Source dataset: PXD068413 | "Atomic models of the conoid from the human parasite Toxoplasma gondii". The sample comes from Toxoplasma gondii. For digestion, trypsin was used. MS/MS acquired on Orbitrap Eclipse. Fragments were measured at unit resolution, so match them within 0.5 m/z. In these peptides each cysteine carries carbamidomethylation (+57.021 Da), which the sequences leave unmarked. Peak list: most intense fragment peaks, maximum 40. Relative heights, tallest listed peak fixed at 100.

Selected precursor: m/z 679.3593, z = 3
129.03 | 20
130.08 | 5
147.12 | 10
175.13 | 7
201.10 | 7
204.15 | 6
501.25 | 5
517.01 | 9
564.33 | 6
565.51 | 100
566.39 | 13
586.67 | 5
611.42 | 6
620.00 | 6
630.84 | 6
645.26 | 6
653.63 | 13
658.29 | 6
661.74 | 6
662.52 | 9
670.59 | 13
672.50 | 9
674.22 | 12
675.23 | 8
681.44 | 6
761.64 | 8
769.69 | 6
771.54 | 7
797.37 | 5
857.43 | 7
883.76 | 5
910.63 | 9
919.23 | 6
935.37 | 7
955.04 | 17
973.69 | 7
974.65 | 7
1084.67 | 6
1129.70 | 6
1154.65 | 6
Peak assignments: y1 +K = 147.12, y8 = 973.69, y10++ +HQ = 620.00, y13++ +AEV = 769.69, y15++ +DL = 883.76, y16++ +A = 919.23, b9 = 935.37, y1-H2O = 129.03, b7-H2O = 681.44
Ranked matches:
  KAADLAEVHQHKIDDAFK | 0.85
PTMs: none; Calculated mass: 2035.0487 Da; Error: +3.6 ppm; Cleavages seen: 7 of 17; Protein: B-box zinc finger domain-containing protein (TGME49_271880, S8EYN4); Species: Toxoplasma gondii; Measured neutral mass: 2035.056 Da; Order not shown by the fragments: K1-A2, D4-L5, A6-V8, H11-F17